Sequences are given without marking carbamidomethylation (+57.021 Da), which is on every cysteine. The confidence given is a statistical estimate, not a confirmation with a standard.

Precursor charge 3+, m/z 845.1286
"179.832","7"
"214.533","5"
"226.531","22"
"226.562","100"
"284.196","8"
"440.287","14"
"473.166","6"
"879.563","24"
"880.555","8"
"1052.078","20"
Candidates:
- LGIM(+15.99)PPVRDSGDLEGTPGIVIVGPK | 0.60
Explained peaks:
"179.832","7" "none"
"214.533","5" "none"
"226.531","22" "none"
"226.562","100" "none"
"284.196","8" "b3"
"440.287","14" "y9(2+)"
"473.166","6" "none"
"879.563","24" "y9"
"880.555","8" "none"
"1052.078","20" "y21(2+)"

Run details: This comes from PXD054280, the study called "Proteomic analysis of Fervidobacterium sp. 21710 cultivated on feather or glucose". Recorded for this sample: organism: Fervidobacterium sp; strain: DSM 21710; genome: CP126500. Cleaved with trypsin. Analysis was carried out on Orbitrap Exploris 480.